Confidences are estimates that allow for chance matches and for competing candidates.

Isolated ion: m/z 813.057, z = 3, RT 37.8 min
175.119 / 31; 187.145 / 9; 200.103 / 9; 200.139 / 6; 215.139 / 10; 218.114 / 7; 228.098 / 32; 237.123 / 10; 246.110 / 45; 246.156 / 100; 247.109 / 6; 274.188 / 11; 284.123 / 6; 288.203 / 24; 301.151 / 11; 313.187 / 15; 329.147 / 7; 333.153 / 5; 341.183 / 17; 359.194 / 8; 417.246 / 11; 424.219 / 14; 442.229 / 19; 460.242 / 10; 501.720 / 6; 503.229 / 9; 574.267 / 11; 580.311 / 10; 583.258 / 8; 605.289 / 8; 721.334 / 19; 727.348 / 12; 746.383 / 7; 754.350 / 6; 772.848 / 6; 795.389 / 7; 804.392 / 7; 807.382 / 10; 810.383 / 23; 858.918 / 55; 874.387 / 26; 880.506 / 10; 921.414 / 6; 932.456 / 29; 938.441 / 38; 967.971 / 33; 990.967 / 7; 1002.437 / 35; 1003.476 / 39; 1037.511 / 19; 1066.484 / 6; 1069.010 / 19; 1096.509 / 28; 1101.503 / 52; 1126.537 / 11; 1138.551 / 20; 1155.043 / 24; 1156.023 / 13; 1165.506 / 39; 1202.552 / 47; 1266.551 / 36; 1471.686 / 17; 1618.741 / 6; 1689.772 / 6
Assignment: KGDMAAFPLSAAGRDEQAYPDAR
P(correct): 90%
Modified residues: none | Formula: C104H161N31O35S | Theoretical neutral mass: 2436.1492 Da | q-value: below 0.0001 | Protein: Cytochrome P450 (FRAAL4113, Q0RIB5) | Organism: Frankia alni | Measured neutral mass: 2436.149 Da | Residues whose order the peaks leave open: G2-D3, M4-A5, P8-D21
Fragment ions: y(1) at 175.12 | int QA at 200.10 | y(2) at 246.16 | b(3)-NH3 at 284.12 | b(3) at 301.15 | int EQA at 329.15 | b(5) at 503.23 | b(6) at 574.27 | b(7) at 721.33 | precursor-NH3^3 at 807.38 | y(16)^2 at 858.92 | y(17)^2 at 932.46 | y(18)^2 at 967.97 | y(20)^2 at 1069.01 | b(21)^2 at 1096.51 | y(22)^2 at 1155.04 | y(10)-H2O at 1202.55
Further peaks fit a co-eluting peptide: SGTLTYQM[Oxidation]M[Oxidation]YELR, 2+, precursor 812.87. Ions: b(3) at 246.11 | y(2) at 288.20 | b(4) at 359.19 | y(3) at 417.25 | b(5) at 460.24 | y(4) at 580.31 | y(5) at 727.35 | y(7) at 1002.44 | y(8) at 1165.51 | y(9) at 1266.55

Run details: The sample comes from Frankia alni ACN14a. The digestion used trypsin. MS/MS acquired on Q Exactive.